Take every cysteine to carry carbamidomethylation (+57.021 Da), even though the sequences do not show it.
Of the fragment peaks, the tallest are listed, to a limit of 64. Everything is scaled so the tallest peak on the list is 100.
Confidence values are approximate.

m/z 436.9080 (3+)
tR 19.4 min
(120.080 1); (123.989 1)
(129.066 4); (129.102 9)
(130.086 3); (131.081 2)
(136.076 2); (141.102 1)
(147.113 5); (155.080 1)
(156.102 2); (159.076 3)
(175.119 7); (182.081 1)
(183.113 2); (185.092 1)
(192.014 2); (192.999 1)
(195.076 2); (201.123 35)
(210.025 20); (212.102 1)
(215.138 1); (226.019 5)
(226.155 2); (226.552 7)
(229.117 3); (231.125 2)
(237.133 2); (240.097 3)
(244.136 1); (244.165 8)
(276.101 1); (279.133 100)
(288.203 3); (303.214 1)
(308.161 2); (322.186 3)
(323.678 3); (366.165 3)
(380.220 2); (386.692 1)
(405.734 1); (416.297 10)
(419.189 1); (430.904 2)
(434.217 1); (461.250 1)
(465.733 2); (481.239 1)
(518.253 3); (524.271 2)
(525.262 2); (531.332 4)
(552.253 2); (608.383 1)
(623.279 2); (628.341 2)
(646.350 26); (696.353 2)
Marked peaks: y1 +K (147.11), y2 +P (244.17), y5 +KHV (608.38), y7^2 +AM (405.73), y1-H2O (129.10), y1-NH3 (130.09), y2-H2O (226.16), y8-H2O^2 (461.25), b2-NH3 (240.10), b4-H2O (481.24), b9-H2O^2 (524.27), precursor-H2O^3 (430.90)
Best hit: QQIEAMKHVPK
Confidence: highly likely, 90%
Lower-ranked matches: none in contention
Modified residues: none
Molecular formula: C57H97N17O16S
Precursor mass error: +0.1 ppm
Explained intensity: 12%
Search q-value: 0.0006
Protein match: Pyruvate synthase subunit PorA (porA, A0ABX5QS07)
Location: 224-234
Organism: Fervidobacterium changbaicum
Order not fixed by the main ion series: Q1-E4, A5-M6, K7-V9

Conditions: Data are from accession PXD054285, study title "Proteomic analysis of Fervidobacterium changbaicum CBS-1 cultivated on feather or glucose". The sample was taken from Fervidobacterium changbaicum. Recorded for this sample: strain: CBS-1; genome: CP026721. The protease here was trypsin. MS used: Orbitrap Exploris 480.